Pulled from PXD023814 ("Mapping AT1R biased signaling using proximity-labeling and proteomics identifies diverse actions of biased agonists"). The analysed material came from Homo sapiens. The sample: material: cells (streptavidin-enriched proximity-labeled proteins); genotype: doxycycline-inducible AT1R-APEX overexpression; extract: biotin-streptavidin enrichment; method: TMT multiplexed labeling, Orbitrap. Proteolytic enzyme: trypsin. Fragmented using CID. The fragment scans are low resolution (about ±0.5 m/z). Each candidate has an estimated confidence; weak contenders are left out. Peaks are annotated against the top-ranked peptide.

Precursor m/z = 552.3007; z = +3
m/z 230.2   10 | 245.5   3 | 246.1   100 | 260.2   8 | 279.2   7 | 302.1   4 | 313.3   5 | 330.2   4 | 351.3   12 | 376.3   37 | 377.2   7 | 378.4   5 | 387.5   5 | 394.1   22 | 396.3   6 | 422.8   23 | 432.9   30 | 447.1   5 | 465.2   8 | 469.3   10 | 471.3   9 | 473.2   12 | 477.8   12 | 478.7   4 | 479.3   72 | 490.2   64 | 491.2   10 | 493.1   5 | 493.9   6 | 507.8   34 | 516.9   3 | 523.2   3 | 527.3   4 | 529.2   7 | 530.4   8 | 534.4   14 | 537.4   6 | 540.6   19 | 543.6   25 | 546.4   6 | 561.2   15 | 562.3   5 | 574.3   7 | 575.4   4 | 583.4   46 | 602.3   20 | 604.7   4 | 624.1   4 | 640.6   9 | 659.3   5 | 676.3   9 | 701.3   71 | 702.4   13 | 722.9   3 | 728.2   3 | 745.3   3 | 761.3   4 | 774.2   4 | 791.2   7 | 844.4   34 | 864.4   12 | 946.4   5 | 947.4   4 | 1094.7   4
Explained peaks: 376.3 is y1 +K[TMT6plex], 490.2 is y2 +N, 246.1 is y2^2, 561.2 is y3 +A, 676.3 is y4 +D, 396.3 is y5^2 +D, 477.8 is y6^2 +Y, 527.3 is y7^2 +V, 471.3 is b3 +[TMT6plex]-AAV, 602.3 is b4 +M, 701.3 is b5 +V, 351.3 is b5^2, 864.4 is b6 +Y, 432.9 is b6^2, 583.4 is b9^2 +DDA, 640.6 is b10^2 +N, 473.2 is y2-NH3, 659.3 is y4-NH3, 377.2 is y1 iso1, 491.2 is y2 iso1, 562.3 is y3 iso1, 702.4 is b5 iso1
Top candidate: [TMT6plex]-AAVMVYDDANK[TMT6plex] [secure, 99%]
Chemical formula: C67[13C]8H121N15[15N]2O22S
Monoisotopic mass: 1653.8802 Da
Explained intensity: 55%
Cleavages seen: 8 of 10
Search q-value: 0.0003
Taxon: Homo sapiens
Neutral mass: 1653.880 Da